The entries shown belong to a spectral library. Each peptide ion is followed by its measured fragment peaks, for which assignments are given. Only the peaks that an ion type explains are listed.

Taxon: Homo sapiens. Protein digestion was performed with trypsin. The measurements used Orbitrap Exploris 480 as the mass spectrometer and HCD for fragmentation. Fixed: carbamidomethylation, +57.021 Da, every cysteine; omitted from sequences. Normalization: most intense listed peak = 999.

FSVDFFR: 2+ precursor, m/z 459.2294
120.081; I=999 "imm(F)",
175.119; I=116 "y1+",
207.115; I=222 "a2+",
469.260; I=316 "y3+",
584.284; I=270 "y4+",
683.354; I=220 "y5+",
770.388; I=390 "y6+"
Estimated confidence: very strong

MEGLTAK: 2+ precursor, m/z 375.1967
129.103; I=338 "y1-H2O+",
130.087; I=241 "y1-NH3+",
147.113; I=356 "y1+",
171.115; I=164 "int(GL)",
218.151; I=484 "y2+",
233.095; I=655 "a2+",
254.153; I=271 "int(GLT-H2O)",
261.090; I=143 "b2+",
272.162; I=198 "int(GLT)",
319.200; I=362 "y3+",
489.308; I=999 "y5+",
600.335; I=226 "y6-H2O+",
618.351; I=697 "y6+"
Estimated confidence: very strong

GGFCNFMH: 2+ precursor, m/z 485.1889
120.081; I=999 "imm(F)",
133.044; I=81 "imm(C(cam))",
156.078; I=412 "y1+",
234.126; I=33 "a3+",
262.120; I=47 "b3+",
275.083; I=94 "int(CN)",
287.117; I=140 "y2+",
394.154; I=42 "a4+",
422.151; I=186 "b4+",
434.186; I=67 "y3+",
531.203; I=43 "y4-NH3+",
548.232; I=100 "y4+",
691.240; I=30 "y5-NH3+",
708.262; I=156 "y5+"
Estimated confidence: very strong